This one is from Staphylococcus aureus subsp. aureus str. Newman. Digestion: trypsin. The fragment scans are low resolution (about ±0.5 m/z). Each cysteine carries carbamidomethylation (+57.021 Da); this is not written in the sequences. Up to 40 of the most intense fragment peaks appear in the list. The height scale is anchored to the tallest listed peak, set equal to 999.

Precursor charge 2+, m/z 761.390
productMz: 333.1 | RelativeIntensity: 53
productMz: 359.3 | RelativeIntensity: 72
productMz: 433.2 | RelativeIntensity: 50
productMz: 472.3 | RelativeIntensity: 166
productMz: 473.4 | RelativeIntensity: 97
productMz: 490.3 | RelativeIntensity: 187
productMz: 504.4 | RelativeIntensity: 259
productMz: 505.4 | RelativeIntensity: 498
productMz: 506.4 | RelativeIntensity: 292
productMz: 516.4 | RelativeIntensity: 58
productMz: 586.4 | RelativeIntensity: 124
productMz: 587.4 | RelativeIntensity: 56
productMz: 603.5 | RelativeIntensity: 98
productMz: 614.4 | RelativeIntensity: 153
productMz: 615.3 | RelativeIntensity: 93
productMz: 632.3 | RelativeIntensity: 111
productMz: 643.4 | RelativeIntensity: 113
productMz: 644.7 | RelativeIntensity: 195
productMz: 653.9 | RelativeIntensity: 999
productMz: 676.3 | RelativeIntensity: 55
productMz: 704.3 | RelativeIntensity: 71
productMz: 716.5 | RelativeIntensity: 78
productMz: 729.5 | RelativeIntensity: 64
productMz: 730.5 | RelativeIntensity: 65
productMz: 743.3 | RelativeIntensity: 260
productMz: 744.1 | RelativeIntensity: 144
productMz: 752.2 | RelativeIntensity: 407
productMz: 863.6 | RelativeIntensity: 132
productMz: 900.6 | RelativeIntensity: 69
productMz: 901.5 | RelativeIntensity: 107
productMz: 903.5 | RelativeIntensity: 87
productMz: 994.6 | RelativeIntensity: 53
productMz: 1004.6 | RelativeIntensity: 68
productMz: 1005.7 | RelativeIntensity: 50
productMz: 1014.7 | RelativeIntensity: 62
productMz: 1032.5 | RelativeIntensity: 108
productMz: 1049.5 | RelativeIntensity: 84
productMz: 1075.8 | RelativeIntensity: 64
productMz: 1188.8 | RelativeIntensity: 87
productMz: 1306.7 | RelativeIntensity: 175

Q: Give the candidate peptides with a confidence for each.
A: NTPNTMFLIGSAQK
Confidence in the match: near certain, 99%

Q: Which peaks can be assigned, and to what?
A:
433.2  y4
472.3  y5-H2O
490.3  y5
586.4  y6-NH3
587.4  y6-NH3 M+1
603.5  y6
653.9  y12++
704.3  y13++
716.5  y7
752.2  p-H2O++
863.6  y8
901.5  b8-H2O
994.6  y9
1004.6  a9
1014.7  b9-H2O
1032.5  b9
1306.7  y12

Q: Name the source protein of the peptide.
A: Teichoic acid D-alanine hydrolase (fmtA, O50608), residues 117 to 130; the same sequence is also encoded elsewhere (other genes: 4).

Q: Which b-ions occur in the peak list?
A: b9.

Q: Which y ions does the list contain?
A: y4, y5, y6, y7, y8, y9, y12 and y13.